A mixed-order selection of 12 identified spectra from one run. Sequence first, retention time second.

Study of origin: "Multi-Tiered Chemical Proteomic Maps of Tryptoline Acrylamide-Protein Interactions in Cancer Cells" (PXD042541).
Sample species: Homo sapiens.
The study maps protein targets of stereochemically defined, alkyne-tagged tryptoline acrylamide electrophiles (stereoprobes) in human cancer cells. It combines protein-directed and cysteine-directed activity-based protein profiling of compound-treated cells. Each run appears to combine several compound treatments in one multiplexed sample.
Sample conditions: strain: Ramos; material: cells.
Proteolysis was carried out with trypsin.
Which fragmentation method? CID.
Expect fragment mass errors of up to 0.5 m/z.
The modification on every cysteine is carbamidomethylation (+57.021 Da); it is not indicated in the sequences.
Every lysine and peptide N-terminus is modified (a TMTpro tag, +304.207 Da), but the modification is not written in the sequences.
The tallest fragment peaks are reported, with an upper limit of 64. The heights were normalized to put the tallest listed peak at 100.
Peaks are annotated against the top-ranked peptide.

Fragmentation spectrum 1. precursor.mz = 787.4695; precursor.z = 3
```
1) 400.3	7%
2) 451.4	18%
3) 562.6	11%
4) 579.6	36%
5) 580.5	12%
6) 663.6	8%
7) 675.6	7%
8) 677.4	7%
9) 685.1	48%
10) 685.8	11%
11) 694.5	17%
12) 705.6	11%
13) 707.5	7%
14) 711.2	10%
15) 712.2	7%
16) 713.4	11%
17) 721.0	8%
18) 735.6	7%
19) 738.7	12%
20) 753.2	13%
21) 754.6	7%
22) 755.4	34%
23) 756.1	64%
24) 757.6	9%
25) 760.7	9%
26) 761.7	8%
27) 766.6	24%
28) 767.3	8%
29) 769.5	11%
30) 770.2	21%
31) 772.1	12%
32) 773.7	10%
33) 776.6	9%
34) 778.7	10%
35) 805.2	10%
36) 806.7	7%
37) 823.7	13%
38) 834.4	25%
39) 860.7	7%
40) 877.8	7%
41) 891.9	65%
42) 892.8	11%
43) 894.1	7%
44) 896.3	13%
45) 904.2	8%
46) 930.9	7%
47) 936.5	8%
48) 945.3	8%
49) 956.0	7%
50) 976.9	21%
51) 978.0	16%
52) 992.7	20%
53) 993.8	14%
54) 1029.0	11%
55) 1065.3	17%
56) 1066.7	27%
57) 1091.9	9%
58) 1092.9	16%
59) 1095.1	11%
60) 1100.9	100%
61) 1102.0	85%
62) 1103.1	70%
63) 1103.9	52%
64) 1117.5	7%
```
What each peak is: 451.4 -> y_1 +K, 579.6 -> y_2 +Q, 694.5 -> y_3 +D, 823.7 -> y_4 +E, 936.5 -> y_5 +I, 685.1 -> y_6²⁺ +K, 707.5 -> b_4, 806.7 -> b_5 +V, 877.8 -> b_6 +A, 992.7 -> b_7 +D, 834.4 -> b_10²⁺ +KIE, 891.9 -> b_11²⁺ +D, 677.4 -> y_3-NH3, 760.7 -> b_9-H2O²⁺, 580.5 -> y_2 isotope, 993.8 -> b_7 isotope
Hits:
#1 TSLTVADKIEDQK, 99%
Retention time: 63.0 min

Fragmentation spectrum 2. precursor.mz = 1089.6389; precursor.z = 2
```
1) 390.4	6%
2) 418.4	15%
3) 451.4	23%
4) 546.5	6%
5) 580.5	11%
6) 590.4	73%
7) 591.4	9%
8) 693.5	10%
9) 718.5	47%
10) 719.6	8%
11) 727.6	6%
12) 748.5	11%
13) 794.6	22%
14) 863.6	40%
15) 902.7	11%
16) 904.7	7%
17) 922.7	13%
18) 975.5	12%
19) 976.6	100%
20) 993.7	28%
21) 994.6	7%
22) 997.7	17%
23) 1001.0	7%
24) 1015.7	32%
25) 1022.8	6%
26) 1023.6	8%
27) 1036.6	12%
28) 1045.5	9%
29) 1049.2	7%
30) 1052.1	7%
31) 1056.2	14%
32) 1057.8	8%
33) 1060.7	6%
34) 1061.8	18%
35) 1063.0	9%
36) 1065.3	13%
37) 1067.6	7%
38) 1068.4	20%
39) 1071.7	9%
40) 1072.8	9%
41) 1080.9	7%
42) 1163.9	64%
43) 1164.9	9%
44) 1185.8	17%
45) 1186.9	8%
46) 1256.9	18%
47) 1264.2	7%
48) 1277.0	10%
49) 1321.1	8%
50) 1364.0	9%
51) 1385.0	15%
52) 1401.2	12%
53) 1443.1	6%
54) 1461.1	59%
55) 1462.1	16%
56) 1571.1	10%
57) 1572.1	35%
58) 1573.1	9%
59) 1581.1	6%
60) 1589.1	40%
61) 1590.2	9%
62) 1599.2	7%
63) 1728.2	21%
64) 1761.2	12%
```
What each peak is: 451.4 -> y_1 +K, 580.5 -> y_2 +E, 693.5 -> y_3 +L, 794.6 -> y_4 +T, 922.7 -> y_5 +Q, 993.7 -> y_6 +A, 1163.9 -> y_8 +GL, 1277.0 -> y_9 +I, 1364.0 -> y_10 +S, 1461.1 -> y_11 +P, 1589.1 -> y_12 +Q, 1761.2 -> y_14 +GD, 418.4 -> b_1 +L, 590.4 -> b_3 +GD, 718.5 -> b_4 +Q, 902.7 -> b_6 +PS, 1015.7 -> b_7 +I, 1185.8 -> b_9 +GL, 1256.9 -> b_10 +A, 1385.0 -> b_11 +Q, 1599.2 -> b_13 +TL, 1728.2 -> b_14 +E, 904.7 -> y_5-H2O, 976.6 -> y_6-NH3, 1443.1 -> y_11-H2O, 1572.1 -> y_12-NH3, 997.7 -> b_7-H2O, 1581.1 -> b_13-H2O, 390.4 -> a_1, 1571.1 -> y_12-H2O or a_13, 1080.9 -> parent-H2O²⁺, 591.4 -> b_3 isotope, 719.6 -> b_4 isotope, 994.6 -> y_6 isotope, 1164.9 -> y_8 isotope, 1186.9 -> b_9 isotope, 1462.1 -> y_11 isotope, 1573.1 -> y_12-NH3 isotope, 1590.2 -> y_12 isotope
Hits:
#1 LGDQPSIGLAQTLEK, 99%
Retention time: 104.8 min

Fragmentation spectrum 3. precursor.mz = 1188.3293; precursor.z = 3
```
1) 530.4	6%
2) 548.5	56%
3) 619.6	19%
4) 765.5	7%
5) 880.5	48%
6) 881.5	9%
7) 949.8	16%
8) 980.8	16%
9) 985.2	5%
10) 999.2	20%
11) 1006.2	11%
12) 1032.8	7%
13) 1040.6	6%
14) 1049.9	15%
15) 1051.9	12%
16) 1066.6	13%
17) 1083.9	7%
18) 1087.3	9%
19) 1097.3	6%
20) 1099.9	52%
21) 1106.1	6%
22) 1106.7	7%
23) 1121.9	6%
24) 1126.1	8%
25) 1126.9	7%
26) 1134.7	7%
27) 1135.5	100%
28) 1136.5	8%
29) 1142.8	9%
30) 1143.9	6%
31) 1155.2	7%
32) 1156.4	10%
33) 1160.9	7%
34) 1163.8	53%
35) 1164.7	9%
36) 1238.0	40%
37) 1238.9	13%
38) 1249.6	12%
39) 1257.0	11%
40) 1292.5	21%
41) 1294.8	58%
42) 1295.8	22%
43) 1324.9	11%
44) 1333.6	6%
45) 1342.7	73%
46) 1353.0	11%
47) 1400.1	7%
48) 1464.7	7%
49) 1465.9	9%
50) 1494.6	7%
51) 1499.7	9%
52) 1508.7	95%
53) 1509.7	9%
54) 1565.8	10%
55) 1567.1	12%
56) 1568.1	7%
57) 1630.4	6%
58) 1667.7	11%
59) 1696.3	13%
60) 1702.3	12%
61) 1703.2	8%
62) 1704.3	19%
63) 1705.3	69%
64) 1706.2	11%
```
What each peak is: 548.5 -> y_2 +PK, 980.8 -> y_3 +K, 1051.9 -> y_4 +A, 1238.0 -> y_5 +W, 619.6 -> y_5²⁺, 1353.0 -> y_6 +D, 1567.1 -> y_8 +TL, 1135.5 -> y_12²⁺, 1249.6 -> y_14²⁺ +ID, 1342.7 -> y_16²⁺ +GE, 1400.1 -> y_17²⁺ +D, 1464.7 -> y_18²⁺ +E, 1565.8 -> y_20²⁺ +AM, 765.5 -> b_4, 880.5 -> b_5 +D, 1066.6 -> b_7 +GE, 1294.8 -> b_9 +ID, 949.8 -> b_12²⁺ +GNK, 999.2 -> b_13²⁺ +V, 1106.1 -> b_15²⁺ +TL, 1163.8 -> b_16²⁺ +D, 1257.0 -> b_17²⁺ +W, 1292.5 -> b_18²⁺ +A, 1508.7 -> b_19²⁺ +K, 1006.2 -> b_19³⁺, 530.4 -> y_2-H2O, 1333.6 -> y_16-H2O²⁺, 1097.3 -> b_15-H2O²⁺, 1499.7 -> b_19-H2O²⁺, 1049.9 -> b_14²⁺ or y_10²⁺, 1465.9 -> y_7 or b_11, 881.5 -> b_5 isotope, 1238.9 -> y_5 isotope, 1295.8 -> b_9 isotope, 1568.1 -> y_8 isotope
Hits:
#1 EAMEDGEIDGNKVTLDWAKPK, 99%
Retention time: 89.8 min

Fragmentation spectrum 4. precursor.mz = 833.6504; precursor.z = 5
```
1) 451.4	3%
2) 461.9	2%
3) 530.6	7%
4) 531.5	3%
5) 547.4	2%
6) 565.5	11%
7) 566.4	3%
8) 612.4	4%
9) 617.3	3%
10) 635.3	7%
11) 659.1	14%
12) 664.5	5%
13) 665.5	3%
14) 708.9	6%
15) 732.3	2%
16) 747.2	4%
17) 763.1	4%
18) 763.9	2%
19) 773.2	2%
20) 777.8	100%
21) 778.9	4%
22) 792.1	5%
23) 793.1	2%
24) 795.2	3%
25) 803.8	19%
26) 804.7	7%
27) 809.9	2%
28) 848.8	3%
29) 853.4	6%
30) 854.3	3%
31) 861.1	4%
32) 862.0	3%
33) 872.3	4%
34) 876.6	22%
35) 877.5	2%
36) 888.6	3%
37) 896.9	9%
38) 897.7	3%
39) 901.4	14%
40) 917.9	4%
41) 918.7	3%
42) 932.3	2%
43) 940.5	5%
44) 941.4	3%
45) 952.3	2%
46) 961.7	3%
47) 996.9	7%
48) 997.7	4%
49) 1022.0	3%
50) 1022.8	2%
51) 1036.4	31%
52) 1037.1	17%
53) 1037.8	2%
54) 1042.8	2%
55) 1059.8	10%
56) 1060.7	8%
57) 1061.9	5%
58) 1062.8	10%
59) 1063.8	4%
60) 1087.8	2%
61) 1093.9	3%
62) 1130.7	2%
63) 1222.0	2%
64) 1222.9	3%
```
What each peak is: 451.4 -> y_1 +K, 565.5 -> y_2 +N, 664.5 -> y_3 +V, 777.8 -> y_4 +L, 1059.8 -> y_7 +PGQ, 803.8 -> y_9²⁺ +NK, 896.9 -> y_11²⁺ +SV, 1222.9 -> y_17²⁺, 566.4 -> y_2 isotope, 665.5 -> y_3 isotope, 778.9 -> y_4 isotope, 1060.7 -> y_7 isotope
Hits:
#1 SREEDPTLTEEEISAMYSSVNKPGQLVNK, 99%
Retention time: 105.4 min

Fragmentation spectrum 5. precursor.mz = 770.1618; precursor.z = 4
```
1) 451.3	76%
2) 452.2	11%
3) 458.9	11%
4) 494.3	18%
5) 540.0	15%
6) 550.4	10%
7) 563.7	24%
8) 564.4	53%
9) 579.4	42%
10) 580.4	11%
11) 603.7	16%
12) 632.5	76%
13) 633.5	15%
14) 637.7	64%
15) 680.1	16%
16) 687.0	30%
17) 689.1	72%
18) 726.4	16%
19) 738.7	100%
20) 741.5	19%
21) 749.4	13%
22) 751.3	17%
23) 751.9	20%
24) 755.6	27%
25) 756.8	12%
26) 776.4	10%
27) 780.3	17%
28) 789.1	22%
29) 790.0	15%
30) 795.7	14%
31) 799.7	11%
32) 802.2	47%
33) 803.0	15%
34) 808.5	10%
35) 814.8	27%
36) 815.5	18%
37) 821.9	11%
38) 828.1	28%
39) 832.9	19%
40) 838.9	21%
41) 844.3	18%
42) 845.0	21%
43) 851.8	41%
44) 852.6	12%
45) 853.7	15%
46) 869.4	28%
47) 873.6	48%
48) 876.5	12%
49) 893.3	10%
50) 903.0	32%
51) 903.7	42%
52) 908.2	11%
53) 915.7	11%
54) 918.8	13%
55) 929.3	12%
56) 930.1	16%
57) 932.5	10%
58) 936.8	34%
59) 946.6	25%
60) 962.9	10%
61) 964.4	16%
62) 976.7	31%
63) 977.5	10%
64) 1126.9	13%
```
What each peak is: 451.3 -> y_1 +K, 579.4 -> y_2 +Q, 726.4 -> y_3 +F, 687.0 -> y_9²⁺, 802.2 -> y_11²⁺ +TE, 851.8 -> y_12²⁺ +V, 908.2 -> y_13²⁺ +L, 936.8 -> y_14²⁺ +G, 776.4 -> b_5, 689.1 -> b_11²⁺, 738.7 -> b_12²⁺ +V, 789.1 -> b_13²⁺ +T, 853.7 -> b_14²⁺ +E, 903.0 -> b_15²⁺ +V, 976.7 -> b_16²⁺ +F, 452.2 -> y_1 isotope, 580.4 -> y_2 isotope
Hits:
#1 LTAGEACAQGLVTEVFPDSTFQK, 99%
Retention time: 142.5 min

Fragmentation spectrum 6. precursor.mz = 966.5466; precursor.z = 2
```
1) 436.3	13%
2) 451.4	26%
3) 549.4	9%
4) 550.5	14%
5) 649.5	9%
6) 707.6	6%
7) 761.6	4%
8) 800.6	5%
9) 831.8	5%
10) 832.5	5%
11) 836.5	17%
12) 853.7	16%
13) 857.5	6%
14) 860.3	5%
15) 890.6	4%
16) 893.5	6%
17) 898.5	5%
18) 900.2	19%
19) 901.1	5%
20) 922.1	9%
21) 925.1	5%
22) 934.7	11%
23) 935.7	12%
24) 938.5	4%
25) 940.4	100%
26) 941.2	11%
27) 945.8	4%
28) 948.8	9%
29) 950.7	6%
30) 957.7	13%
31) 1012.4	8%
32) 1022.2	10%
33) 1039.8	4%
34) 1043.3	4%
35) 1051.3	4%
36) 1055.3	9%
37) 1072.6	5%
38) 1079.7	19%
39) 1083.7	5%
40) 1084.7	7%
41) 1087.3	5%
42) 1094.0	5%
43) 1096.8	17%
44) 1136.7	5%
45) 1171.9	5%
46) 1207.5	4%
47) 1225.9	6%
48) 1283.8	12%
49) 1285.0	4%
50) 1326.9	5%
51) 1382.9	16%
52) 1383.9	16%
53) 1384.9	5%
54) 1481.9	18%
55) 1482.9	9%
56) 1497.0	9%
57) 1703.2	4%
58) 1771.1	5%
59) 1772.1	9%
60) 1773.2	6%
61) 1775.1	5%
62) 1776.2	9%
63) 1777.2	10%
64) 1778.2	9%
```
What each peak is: 451.4 -> y_1 +K, 550.5 -> y_2 +V, 649.5 -> y_3 +V, 853.7 -> y_5 +GF, 1039.8 -> y_7 +GE, 1096.8 -> y_8 +G, 1225.9 -> y_9 +E, 1326.9 -> y_10 +T, 1383.9 -> y_11 +G, 1497.0 -> y_12 +L, 436.3 -> b_1 +M, 549.4 -> b_2 +L, 707.6 -> b_4 +GT, 836.5 -> b_5 +E, 893.5 -> b_6 +G, 950.7 -> b_7 +G, 1079.7 -> b_8 +E, 1136.7 -> b_9 +G, 1283.8 -> b_10 +F, 1382.9 -> b_11 +V, 1481.9 -> b_12 +V, 957.7 -> parent-H2O²⁺, 1285.0 -> b_10 isotope, 1384.9 -> y_11 isotope, 1482.9 -> b_12 isotope
Hits:
#1 MLGTEGGEGFVVK, 99%
Retention time: 94.5 min

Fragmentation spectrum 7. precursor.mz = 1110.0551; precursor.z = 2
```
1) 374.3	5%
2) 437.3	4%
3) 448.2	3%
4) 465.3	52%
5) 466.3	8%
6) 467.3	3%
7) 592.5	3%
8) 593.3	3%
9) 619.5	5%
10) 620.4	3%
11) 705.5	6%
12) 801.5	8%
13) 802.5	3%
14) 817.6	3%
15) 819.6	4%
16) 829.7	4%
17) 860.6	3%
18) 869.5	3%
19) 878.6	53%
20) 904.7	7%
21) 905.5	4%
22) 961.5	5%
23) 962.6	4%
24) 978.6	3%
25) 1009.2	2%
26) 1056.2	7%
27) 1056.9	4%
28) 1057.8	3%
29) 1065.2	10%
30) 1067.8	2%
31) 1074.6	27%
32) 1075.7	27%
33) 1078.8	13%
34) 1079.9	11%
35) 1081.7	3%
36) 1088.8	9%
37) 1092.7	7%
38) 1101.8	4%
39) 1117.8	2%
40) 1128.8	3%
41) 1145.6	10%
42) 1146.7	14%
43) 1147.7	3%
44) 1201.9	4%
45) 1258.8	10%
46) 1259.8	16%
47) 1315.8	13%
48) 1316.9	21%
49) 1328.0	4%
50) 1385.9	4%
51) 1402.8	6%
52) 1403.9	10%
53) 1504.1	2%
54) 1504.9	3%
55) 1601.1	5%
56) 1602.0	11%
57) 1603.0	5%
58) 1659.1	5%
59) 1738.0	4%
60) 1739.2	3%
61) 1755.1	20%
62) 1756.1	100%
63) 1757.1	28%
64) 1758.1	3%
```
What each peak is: 448.2 -> y_3 +CIR, 592.5 -> y_5 +SG, 705.5 -> y_6 +L, 819.6 -> y_7 +N, 1074.6 -> y_10 +PGT, 1258.8 -> y_12 +PS, 1315.8 -> y_13 +G, 1402.8 -> y_14 +S, 829.7 -> y_17²⁺ +GPT, 1755.1 -> y_18 +P, 465.3 -> b_1 +C, 619.5 -> b_3 +PG, 817.6 -> b_5 +PT, 904.7 -> b_6 +S, 961.5 -> b_7 +G, 1145.6 -> b_9 +PS, 801.5 -> y_7-H2O, 1385.9 -> y_14-NH3, 1738.0 -> y_18-NH3, 437.3 -> a_1, 466.3 -> b_1 isotope, 905.5 -> b_6 isotope, 1739.2 -> y_18-NH3 isotope
Hits:
#1 CPGPTSGPSPGTNLSGCIR, 99%
Retention time: 39.3 min

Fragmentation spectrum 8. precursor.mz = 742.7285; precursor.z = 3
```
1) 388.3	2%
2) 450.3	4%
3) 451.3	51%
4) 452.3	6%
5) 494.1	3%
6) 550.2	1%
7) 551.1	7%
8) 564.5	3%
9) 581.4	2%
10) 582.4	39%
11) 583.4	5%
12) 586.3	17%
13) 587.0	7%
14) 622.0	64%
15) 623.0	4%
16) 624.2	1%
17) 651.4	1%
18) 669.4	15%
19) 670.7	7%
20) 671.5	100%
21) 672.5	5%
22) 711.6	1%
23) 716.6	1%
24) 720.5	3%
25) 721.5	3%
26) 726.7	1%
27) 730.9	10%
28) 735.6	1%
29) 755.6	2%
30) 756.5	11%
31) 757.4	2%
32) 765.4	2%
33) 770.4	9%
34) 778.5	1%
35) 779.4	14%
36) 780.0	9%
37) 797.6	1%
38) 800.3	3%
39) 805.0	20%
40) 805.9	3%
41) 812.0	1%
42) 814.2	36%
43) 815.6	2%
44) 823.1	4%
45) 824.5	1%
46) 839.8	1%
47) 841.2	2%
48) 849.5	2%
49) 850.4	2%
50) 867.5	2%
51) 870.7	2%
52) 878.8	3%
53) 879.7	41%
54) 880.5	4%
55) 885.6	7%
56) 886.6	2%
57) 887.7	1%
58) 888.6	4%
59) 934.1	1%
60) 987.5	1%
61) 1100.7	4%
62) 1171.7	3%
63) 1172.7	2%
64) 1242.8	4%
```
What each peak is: 451.3 -> y_1 +K, 582.4 -> y_2 +M, 669.4 -> y_3 +S, 756.5 -> y_4 +S, 885.6 -> y_5 +E, 1100.7 -> b_6, 1171.7 -> b_7 +A, 586.3 -> b_7²⁺, 1242.8 -> b_8 +A, 622.0 -> b_8²⁺, 671.5 -> b_9²⁺ +V, 779.4 -> b_11²⁺ +ES, 823.1 -> b_12²⁺ +S, 888.6 -> b_13²⁺ +M, 770.4 -> b_11-H2O²⁺, 814.2 -> b_12-H2O²⁺, 879.7 -> b_13-H2O²⁺, 452.3 -> y_1 isotope, 583.4 -> y_2 isotope, 757.4 -> y_4 isotope, 886.6 -> y_5 isotope, 1172.7 -> b_7 isotope
Hits:
#1 DFQEYLAAVESSMK, 99%
Retention time: 156.8 min

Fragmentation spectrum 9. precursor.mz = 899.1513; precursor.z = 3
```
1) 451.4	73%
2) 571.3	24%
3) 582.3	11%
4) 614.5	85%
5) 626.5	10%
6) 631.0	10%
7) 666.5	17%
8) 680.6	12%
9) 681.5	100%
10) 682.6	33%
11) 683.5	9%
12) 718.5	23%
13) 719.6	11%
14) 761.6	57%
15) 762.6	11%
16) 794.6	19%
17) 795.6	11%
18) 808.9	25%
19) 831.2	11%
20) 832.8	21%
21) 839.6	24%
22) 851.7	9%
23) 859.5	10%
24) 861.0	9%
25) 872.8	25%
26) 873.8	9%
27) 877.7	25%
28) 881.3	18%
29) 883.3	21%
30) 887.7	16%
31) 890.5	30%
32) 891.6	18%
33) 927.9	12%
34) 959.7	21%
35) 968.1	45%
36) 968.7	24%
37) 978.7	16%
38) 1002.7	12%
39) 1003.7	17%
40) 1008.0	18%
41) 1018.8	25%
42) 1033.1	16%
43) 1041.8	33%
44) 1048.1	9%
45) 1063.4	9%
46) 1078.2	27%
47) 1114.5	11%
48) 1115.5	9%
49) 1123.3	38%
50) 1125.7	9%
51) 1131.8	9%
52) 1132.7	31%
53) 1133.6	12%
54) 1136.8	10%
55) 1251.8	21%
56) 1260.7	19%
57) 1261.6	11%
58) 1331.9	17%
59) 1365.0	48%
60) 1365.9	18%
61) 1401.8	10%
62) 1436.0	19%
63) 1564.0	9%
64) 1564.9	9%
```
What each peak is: 451.4 -> y_1 +K, 614.5 -> y_2 +Y, 761.6 -> y_3 +F, 890.5 -> y_4 +E, 1018.8 -> y_5 +Q, 1132.7 -> y_6 +N, 1260.7 -> y_7 +Q, 631.0 -> y_7²⁺, 1331.9 -> y_8 +A, 666.5 -> y_8²⁺, 859.5 -> y_12²⁺, 959.7 -> y_14²⁺ +IS, 1008.0 -> y_15²⁺ +P, 582.3 -> b_2 +YN, 681.5 -> b_3 +V, 978.7 -> b_6 +PIS, 1136.8 -> b_8 +SA, 1251.8 -> b_9 +D, 626.5 -> b_9²⁺, 1365.0 -> b_10 +I, 1436.0 -> b_11 +A, 718.5 -> b_11²⁺, 1564.0 -> b_12 +Q, 839.6 -> b_13²⁺ +N, 968.1 -> b_15²⁺ +QE, 1041.8 -> b_16²⁺ +F, 1123.3 -> b_17²⁺ +Y, 682.6 -> b_3 isotope, 762.6 -> y_3 isotope, 1133.6 -> y_6 isotope, 1261.6 -> y_7 isotope, 1365.9 -> b_10 isotope, 1564.9 -> b_12 isotope
Hits:
#1 YNVPISSADIAQNQEFYK, 99%
Retention time: 103.7 min

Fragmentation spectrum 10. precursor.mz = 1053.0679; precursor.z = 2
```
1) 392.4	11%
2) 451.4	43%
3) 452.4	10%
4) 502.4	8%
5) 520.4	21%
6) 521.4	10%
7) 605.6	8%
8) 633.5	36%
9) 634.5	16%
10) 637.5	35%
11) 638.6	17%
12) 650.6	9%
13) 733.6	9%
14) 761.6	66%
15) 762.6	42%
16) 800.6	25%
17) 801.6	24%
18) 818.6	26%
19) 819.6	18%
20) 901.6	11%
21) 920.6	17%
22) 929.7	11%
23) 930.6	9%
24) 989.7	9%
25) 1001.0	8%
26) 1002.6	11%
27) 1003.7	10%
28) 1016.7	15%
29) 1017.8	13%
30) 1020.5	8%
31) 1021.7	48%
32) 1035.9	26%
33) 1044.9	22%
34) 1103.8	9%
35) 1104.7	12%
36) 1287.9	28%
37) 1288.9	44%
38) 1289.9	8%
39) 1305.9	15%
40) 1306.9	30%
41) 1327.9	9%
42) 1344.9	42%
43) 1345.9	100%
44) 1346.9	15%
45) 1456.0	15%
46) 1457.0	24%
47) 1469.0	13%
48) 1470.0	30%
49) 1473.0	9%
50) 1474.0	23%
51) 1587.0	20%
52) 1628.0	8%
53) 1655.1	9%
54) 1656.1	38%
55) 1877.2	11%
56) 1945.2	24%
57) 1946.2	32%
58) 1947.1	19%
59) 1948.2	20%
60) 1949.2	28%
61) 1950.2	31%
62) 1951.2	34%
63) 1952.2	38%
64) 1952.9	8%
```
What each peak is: 451.4 -> y_1 +K, 637.5 -> y_2 +W, 929.7 -> y_4 +EY, 1016.7 -> y_5 +S, 1103.8 -> y_6 +S, 1344.9 -> y_9 +GPS, 1473.0 -> y_10 +Q, 392.4 -> b_1 +S, 520.4 -> b_2 +Q, 633.5 -> b_3 +L, 761.6 -> b_4 +Q, 818.6 -> b_5 +G, 1002.6 -> b_7 +PS, 1305.9 -> b_10 +SSE, 1655.1 -> b_12 +YW, 502.4 -> b_2-H2O, 605.6 -> a_3, 733.6 -> a_4, 800.6 -> y_3 or b_5-H2O, 1287.9 -> y_8 or b_10-H2O, 452.4 -> y_1 isotope, 521.4 -> b_2 isotope, 634.5 -> b_3 isotope, 638.6 -> y_2 isotope, 819.6 -> b_5 isotope
Hits:
#1 SQLQGPSSSEYWK, 99%
Retention time: 60.2 min

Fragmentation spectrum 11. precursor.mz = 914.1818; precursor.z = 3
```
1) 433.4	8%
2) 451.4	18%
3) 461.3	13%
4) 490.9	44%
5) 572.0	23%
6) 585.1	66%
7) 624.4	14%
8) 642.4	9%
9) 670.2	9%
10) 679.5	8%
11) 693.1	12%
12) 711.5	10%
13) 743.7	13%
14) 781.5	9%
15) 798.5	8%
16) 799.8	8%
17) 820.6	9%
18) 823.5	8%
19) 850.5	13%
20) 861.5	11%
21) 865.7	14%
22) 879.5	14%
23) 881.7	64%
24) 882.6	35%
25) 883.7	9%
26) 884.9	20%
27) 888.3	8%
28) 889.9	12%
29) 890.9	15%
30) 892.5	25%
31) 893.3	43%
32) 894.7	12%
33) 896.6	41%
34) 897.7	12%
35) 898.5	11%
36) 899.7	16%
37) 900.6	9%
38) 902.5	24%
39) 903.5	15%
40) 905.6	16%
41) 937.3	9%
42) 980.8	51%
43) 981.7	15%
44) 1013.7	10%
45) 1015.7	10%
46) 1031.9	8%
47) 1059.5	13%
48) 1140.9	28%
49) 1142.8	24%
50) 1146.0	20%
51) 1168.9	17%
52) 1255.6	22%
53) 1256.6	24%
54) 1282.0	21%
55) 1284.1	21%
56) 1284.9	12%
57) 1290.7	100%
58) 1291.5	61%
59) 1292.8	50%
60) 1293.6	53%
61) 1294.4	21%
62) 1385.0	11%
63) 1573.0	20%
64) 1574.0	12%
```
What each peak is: 451.4 -> y_1 +K, 980.8 -> y_3 +PK, 490.9 -> y_3²⁺, 1168.9 -> y_5 +ST, 585.1 -> y_5²⁺, 1284.1 -> y_6 +D, 1385.0 -> y_7 +T, 693.1 -> y_7²⁺, 743.7 -> y_8²⁺ +T, 1015.7 -> y_13²⁺, 1059.5 -> y_14²⁺ +S, 1140.9 -> y_15²⁺ +Y, 461.3 -> b_2 +GV, 624.4 -> b_3 +Y, 711.5 -> b_4 +S, 798.5 -> b_5 +S, 899.7 -> b_6 +T, 1013.7 -> b_7 +N, 1142.8 -> b_8 +E, 572.0 -> b_8²⁺, 1573.0 -> b_12, 1146.0 -> b_16²⁺, 865.7 -> y_2-H2O, 670.2 -> b_10-H2O²⁺, 900.6 -> b_6 isotope, 981.7 -> y_3 isotope, 1574.0 -> b_12 isotope
Hits:
#1 GVYSSTNELTTDSTPKK, 99%
Retention time: 44.0 min

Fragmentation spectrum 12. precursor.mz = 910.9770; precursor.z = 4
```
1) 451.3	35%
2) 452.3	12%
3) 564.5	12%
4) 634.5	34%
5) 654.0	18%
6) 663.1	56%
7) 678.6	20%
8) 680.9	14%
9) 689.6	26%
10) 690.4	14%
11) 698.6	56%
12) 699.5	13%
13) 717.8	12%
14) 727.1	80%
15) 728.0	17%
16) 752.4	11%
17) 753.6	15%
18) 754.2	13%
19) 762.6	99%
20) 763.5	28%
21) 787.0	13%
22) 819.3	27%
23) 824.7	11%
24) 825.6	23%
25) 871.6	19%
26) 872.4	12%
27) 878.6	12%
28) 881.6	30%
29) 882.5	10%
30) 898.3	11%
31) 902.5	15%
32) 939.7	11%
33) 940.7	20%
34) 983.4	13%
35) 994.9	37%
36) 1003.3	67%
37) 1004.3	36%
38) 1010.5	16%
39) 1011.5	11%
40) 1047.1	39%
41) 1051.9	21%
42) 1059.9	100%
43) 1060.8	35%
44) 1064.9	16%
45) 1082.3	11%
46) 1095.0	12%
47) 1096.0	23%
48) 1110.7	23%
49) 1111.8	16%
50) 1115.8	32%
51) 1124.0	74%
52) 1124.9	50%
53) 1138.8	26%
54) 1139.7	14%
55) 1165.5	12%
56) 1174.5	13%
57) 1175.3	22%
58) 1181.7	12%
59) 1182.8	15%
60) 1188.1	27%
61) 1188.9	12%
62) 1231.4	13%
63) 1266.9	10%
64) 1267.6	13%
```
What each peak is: 451.3 -> y_1 +K, 564.5 -> y_2 +L, 678.6 -> y_3 +N, 825.6 -> y_4 +F, 939.7 -> y_5 +N, 1110.7 -> y_7 +GN, 1181.7 -> y_8 +A, 1003.3 -> y_16²⁺, 1059.9 -> y_17²⁺ +I, 1124.0 -> y_19²⁺ +GA, 1188.1 -> y_21²⁺ +GA, 752.4 -> b_5, 881.6 -> b_6 +E, 1010.5 -> b_7 +E, 1267.6 -> b_9 +QE, 1082.3 -> b_19²⁺, 1174.5 -> b_21²⁺ +LA, 1138.8 -> b_20²⁺ or b_8, 452.3 -> y_1 isotope, 882.5 -> b_6 isotope, 1011.5 -> b_7 isotope, 1111.8 -> y_7 isotope
Hits:
#1 TSGSDEEQEGAGAINQNVALAIAGNNFNLK, 99%
Retention time: 128.4 min